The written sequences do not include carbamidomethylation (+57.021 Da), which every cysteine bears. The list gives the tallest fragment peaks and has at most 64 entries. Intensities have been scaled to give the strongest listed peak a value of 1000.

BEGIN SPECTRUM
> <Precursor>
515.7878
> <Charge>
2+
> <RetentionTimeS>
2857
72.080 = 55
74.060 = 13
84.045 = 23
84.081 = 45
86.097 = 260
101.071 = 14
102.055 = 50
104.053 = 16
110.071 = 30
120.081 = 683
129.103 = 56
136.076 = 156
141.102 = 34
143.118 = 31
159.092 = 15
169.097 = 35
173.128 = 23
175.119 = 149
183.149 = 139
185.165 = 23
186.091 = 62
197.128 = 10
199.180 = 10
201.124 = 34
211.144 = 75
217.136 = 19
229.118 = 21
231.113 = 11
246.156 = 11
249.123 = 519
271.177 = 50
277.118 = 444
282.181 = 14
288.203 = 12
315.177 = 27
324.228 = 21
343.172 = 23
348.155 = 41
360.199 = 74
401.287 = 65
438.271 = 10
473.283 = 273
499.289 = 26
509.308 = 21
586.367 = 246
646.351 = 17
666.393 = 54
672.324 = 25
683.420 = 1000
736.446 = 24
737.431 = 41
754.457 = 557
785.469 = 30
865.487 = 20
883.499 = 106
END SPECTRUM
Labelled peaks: 175.119 [y1]; 246.156 [y2]; 360.199 [y3]; 473.283 [y4]; 586.367 [y5]; 683.420 [y6]; 754.457 [y7]; 883.499 [y8]; 277.118 [b2]; 348.155 [b3]; 343.172 [y3-NH3]; 666.393 [y6-NH3]; 737.431 [y7-NH3]; 865.487 [y8-H2O]; 249.123 [a2]; 141.102 [int AP-CO]; 169.097 [int AP]; 183.149 [int PL-CO]; 211.144 [int PL]; 282.181 [int APL]; 324.228 [int PLL]; 438.271 [int PLLN]; 509.308 [int PLLNA]; 84.045 [immonium E-H2O]; 86.097 [immonium L/I]; 102.055 [immonium E]; 120.081 [immonium F]
Peptide: FEAPLLNAR (prob. 99%)
Elemental formula: C47H75N13O13; Explained intensity: 84%; Protein's organism: Schistosoma mansoni; Observed mass: 1029.561 Da

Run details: Sampled organism(s): Schistosoma mansoni. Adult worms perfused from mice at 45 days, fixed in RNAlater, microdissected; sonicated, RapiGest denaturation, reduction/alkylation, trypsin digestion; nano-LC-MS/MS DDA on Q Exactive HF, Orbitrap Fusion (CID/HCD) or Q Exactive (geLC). Experimental condition: material: esophageal fragment; time: adult, 45 days after mouse infection. The protease here was trypsin.